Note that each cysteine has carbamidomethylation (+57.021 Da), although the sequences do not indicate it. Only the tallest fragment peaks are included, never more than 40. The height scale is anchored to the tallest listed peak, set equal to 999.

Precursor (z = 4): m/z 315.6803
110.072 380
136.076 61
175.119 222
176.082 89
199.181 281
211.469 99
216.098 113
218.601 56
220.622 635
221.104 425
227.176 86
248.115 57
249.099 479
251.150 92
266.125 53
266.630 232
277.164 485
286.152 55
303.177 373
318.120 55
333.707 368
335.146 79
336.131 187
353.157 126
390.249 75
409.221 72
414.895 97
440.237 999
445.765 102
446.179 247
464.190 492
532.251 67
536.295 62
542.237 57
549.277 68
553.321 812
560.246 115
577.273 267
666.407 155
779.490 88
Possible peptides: {"QHSQLILHQR": "50%", "QHSQLIIHQR": "50%"}
Leucine and isoleucine cannot be told apart here.
Precursor neutral mass: 1258.692 Da
Marked peaks, assuming the first:
175.119 → y1
303.177 → y2
440.237 → y3
220.622 → y3^2
553.321 → y4
277.164 → y4^2
666.407 → y5
333.707 → y5^2
779.490 → y6
390.249 → y6^2
266.125 → b2
353.157 → b3
286.152 → y2-NH3
536.295 → y4-NH3
445.765 → y7-NH3^2
248.115 → b2-H2O
249.099 → b2-NH3
335.146 → b3-H2O
336.131 → b3-NH3
464.190 → b4-NH3
577.273 → b5-NH3
199.181 → int(LI-CO)
216.098 → int(SQ)
227.176 → int(LI)
251.150 → int(LH)
110.072 → Imm-H

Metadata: The sample derives from Homo sapiens. The sample: strain: U2OS; material: cells; method: Q Exactive HF; fraction: F6. The protease used was trypsin. Ion dissociation was performed by HCD.